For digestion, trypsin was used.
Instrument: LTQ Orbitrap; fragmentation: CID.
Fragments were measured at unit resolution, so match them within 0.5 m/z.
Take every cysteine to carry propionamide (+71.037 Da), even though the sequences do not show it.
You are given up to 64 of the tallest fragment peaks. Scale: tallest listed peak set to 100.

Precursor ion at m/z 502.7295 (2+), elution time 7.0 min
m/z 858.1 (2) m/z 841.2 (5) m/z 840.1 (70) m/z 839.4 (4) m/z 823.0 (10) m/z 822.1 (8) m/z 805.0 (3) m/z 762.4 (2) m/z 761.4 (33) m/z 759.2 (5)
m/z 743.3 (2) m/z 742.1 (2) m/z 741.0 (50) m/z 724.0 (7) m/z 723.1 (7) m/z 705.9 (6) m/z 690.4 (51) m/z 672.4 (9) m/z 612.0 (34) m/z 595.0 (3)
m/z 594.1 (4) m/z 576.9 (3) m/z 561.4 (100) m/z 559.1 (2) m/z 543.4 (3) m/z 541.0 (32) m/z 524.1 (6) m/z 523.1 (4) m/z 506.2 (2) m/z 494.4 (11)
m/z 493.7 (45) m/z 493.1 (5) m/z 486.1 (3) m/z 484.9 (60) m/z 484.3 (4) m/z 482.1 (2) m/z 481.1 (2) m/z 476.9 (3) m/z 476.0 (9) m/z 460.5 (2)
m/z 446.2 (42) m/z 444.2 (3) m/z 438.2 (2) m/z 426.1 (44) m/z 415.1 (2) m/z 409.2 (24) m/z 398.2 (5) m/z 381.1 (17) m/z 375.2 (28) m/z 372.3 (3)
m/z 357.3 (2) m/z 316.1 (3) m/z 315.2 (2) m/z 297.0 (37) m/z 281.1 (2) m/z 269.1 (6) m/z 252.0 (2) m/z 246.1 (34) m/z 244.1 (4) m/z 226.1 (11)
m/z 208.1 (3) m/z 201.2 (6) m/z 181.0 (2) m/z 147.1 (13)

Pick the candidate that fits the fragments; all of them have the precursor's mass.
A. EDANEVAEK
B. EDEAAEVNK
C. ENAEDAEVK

C, which is ENAEDAEVK. The number of matched b and y ions is 7 for A, 6 for B and 16 for C.

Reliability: very high
Fragment annotation: [(561.4, "y5"), (690.4, "y6"), (493.7, "prec-18^2+"), (446.2, "y4"), (297.0, "b3-18"), (246.1, "y2"), (761.4, "y7"), (375.2, "y3"), (381.1, "y7^2+"), (147.1, "y1"), (226.1, "b2-18"), (672.4, "y6-18"), (759.2, "b7"), (244.1, "b2"), (444.2, "b4"), (743.3, "y7-18"), (559.1, "b5"), (438.2, "y8^2+"), (762.4, "y7 isotope")]